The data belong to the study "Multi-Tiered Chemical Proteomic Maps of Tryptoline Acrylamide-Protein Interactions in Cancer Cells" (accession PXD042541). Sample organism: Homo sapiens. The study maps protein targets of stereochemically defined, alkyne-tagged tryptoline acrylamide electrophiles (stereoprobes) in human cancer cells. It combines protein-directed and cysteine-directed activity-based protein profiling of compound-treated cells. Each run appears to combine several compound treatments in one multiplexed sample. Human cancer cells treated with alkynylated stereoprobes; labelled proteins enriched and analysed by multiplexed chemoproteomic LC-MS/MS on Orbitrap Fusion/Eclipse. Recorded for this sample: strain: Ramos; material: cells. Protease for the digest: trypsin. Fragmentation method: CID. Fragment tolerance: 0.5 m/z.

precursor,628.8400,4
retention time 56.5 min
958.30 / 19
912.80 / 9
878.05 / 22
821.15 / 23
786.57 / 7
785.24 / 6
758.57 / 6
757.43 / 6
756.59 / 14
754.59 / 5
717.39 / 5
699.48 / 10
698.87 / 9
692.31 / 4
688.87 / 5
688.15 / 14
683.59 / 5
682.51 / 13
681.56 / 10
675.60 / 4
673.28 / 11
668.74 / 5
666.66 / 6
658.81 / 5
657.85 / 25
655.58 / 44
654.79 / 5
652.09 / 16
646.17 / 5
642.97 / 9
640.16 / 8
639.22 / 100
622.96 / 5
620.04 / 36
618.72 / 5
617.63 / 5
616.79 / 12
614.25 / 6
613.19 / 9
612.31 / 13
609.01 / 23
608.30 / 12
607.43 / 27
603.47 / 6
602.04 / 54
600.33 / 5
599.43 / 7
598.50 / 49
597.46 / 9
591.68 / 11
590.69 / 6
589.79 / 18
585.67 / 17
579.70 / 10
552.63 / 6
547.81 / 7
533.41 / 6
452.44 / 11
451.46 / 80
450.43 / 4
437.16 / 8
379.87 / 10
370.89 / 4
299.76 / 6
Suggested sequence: [+304.2071]-K[+304.2071]AEQLMSDENC[+57.0215]FK[+304.2071]
Match confidence: almost certain
Error: +1.0 ppm | Backbone bonds with an ion: 8 of 12 | From protein: Paired amphipathic helix protein Sin3a (SIN3A, Q96ST3) | Protein's organism: Homo sapiens
Explained peaks: y3++ = 379.87 | y1 = 451.46 | y1 13C = 452.44 | b5++ = 589.79 | y2 = 598.50 | y2 13C = 599.43 | y7++ = 602.04 | b6++ = 655.58 | b7++ = 698.87 | b8++ = 756.59 | y3 = 758.57 | b9++ = 821.15 | b10++ = 878.05 | b11++ = 958.30